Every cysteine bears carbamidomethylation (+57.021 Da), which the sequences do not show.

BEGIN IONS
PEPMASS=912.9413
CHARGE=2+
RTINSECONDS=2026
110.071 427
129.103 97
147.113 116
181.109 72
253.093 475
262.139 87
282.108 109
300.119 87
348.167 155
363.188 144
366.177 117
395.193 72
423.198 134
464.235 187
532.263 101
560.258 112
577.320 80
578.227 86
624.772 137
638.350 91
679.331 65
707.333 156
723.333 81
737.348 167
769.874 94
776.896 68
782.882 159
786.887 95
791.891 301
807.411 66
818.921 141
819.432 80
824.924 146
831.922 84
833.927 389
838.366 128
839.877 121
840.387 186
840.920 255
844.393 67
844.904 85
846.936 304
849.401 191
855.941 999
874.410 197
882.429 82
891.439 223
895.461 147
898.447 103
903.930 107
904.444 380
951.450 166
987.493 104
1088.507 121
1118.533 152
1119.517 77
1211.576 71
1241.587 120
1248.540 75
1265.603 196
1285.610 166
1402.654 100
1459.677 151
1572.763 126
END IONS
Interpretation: HDLGHFMLHCLTTDK
How sure: 0.90
Elemental formula: C79H121N23O23S2; Calculated mass: 1823.8447 Da; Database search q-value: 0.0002; Order not shown by the fragments: none
Peak annotations:
147.113  y1
262.139  y2
363.188  y3
464.235  y4
577.320  y5
737.348  y6
874.410  y7
987.493  y8
1118.533  y9
1265.603  y10
1402.654  y11
1459.677  y12
1572.763  y13
786.887  y13(2+)
844.393  y14(2+)
253.093  b2
366.177  b3
423.198  b4
560.258  b5
707.333  b6
838.366  b7
951.450  b8
1088.507  b9
1248.540  b10
624.772  b10(2+)
839.877  b14(2+)
129.103  y1-18
348.167  b3-18
532.263  a5
679.331  a6
903.930  parent-18(2+)
110.071  immonium H

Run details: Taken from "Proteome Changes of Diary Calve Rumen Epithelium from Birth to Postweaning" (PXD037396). The material is from Bos taurus. Conditions of this sample: strain: Holstein; material: rumen epithelium. For digestion, trypsin was used. Which instrument and fragmentation? Q Exactive HF and HCD.